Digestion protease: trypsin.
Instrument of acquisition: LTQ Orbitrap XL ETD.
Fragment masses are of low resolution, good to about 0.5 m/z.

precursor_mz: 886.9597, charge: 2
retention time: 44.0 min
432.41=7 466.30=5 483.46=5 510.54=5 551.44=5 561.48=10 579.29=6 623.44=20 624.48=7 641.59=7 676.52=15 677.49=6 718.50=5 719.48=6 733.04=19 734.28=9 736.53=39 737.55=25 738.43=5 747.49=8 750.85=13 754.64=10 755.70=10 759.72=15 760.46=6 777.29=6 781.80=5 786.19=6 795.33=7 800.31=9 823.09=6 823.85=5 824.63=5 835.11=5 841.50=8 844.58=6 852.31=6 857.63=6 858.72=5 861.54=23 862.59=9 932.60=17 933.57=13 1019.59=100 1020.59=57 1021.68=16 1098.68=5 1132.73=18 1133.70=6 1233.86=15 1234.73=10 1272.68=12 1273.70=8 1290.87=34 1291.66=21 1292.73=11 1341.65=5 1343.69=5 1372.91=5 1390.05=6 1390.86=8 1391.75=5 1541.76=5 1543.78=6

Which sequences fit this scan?
1) AIAQVGTISANADETVGR - very high

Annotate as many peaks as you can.
432.41 → y4+
483.46 → b5+
510.54 → y10++
561.48 → y5+
623.44 → b7-H2O+
641.59 → b7+
676.52 → y6+
677.49 → y6+ isotope
736.53 → b8-H2O+
747.49 → y7+
754.64 → b8+
759.72 → y15++
824.63 → b9-NH3+
841.50 → b9+
844.58 → y8-NH3+
861.54 → y8+
862.59 → y8+ isotope
932.60 → y9+
1019.59 → y10+
1020.59 → y10+ isotope
1132.73 → y11+
1133.70 → y11+ isotope
1233.86 → y12+
1234.73 → y12+ isotope
1272.68 → y13-H2O+
1290.87 → y13+
1372.91 → y14-NH3+

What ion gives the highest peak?
At m/z 1019.59: y10+, corresponding to the last 10 residues (SANADETVGR), charge 1+.

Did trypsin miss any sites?
There are none.

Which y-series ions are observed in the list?
y4, y5, y6, y7, y8, y9, y10, y11, y12, y13 and y15.